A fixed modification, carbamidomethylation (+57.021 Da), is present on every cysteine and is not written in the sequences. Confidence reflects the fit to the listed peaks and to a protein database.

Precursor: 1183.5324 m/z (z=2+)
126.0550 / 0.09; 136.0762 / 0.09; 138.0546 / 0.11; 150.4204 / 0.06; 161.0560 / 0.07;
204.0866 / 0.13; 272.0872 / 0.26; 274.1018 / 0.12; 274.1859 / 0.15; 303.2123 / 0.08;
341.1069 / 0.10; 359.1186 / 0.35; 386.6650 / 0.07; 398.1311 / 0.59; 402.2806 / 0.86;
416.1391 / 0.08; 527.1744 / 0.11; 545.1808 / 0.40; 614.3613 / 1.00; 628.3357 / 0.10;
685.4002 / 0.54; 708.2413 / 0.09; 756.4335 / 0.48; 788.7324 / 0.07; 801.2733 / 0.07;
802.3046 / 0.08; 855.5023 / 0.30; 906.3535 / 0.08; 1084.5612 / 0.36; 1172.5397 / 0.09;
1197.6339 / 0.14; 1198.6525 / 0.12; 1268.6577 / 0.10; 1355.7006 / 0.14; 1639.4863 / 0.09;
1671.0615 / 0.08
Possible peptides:
1. (ac)-DQSGEYECSALNDVAAPDVRK: 0.90
Formula: C97H152N28O39S; Precursor error: +0.4 ppm; Matched intensity: 50%; Protein's organism: Homo sapiens; Order taken from the database: D1-L11, N12-D13, P17-D18, R20-K21
Fragment annotation:
136.0762	imm. Y
274.1018	internal-SGE
303.2123	y2
402.2806	y3
614.3613	y5
685.4002	y6
756.4335	y7
855.5023	y8
1084.5612	y10

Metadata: organism=Homo sapiens. The sample: run type: fraction series; material: post-mortem brain tissue; clinical group: dementia; fraction: ERLIC fraction 16. Proteins were cut into peptides with trypsin. Tandem mass spectra were obtained by HCD.